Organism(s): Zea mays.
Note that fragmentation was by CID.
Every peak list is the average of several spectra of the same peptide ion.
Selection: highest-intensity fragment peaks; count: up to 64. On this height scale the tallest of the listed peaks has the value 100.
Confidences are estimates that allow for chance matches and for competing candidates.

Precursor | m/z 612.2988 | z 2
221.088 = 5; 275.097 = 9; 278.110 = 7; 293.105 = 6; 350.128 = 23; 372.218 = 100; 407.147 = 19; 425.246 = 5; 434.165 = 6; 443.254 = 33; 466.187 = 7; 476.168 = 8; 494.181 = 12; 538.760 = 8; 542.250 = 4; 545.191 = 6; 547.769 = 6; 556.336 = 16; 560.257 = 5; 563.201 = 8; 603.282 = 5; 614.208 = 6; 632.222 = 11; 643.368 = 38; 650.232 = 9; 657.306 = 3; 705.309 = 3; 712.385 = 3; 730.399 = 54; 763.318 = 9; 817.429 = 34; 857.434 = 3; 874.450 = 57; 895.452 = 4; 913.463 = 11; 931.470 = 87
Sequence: [+42.0106]-SYGGSSSLAPGAK
Probability correct: 0.99
Cleavages seen: 9 of 12
Residues whose order the peaks leave open: P10-K13
Assignments: 221.088 [internal YG], 275.097 [b2-H2O], 278.110 [internal YGG], 293.105 [b2], 350.128 [b3], 372.218 [y4], 407.147 [b4], 443.254 [y5], 466.187 [a5], 476.168 [b5-H2O], 494.181 [b5], 538.760 [y12-H2O++], 547.769 [y12++], 556.336 [y6], 563.201 [b6-H2O], 603.282 [prec-H2O++], 643.368 [y7], 650.232 [b7-H2O], 712.385 [y8-H2O], 730.399 [y8], 763.318 [b8-H2O], 817.429 [y9], 874.450 [y10], 913.463 [y11-H2O], 931.470 [y11]